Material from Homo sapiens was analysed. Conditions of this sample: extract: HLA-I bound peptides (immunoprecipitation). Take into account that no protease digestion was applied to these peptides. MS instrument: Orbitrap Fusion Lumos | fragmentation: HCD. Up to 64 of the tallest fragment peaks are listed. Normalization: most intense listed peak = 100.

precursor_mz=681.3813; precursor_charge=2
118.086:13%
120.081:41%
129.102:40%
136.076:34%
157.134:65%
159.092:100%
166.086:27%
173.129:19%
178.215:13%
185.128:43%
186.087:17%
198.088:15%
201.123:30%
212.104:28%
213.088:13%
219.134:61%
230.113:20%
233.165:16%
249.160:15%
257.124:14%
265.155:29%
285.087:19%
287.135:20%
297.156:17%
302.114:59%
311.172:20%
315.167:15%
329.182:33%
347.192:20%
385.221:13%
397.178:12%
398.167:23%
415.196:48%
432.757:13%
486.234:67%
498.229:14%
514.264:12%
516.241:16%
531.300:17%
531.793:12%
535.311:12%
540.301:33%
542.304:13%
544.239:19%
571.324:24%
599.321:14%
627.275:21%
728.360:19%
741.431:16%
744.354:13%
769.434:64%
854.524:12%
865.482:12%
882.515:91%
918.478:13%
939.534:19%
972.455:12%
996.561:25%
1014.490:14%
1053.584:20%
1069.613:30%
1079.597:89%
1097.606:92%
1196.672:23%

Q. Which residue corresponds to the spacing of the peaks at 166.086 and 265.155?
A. The residue matching the gap of 99.069 is valine (V), residue mass 99.068.

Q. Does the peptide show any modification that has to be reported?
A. No, nothing to report.

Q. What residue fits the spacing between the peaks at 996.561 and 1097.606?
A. They sit 101.045 apart, and that matches threonine (T) (residue mass 101.048).

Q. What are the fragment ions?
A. 120.081 imm F | 166.086 y1 | 265.155 y2 | 315.167 int(GGTV) | 329.182 int(LGGT) | 385.221 b7^2 | 432.757 b8-H2O^2 | 540.301 b11-H2O^2 | 542.304 b5 | 769.434 b7 | 854.524 a8 | 865.482 b8-NH3 | 882.515 b8 | 939.534 b9 | 996.561 b10 | 1069.613 a11 | 1079.597 b11-H2O | 1097.606 b11 | 1196.672 b12

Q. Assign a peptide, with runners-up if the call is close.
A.
1. NGTIRNILGGTVF [0.99]
Likely interfering peptide: ALWDIETGQQTV/2 at m/z 680.84, with 118.086 y1 | 185.128 b2 | 219.134 y2 | 347.192 y3 | 486.234 b4 | 599.321 b5 | 728.360 b6 | 1014.490 b9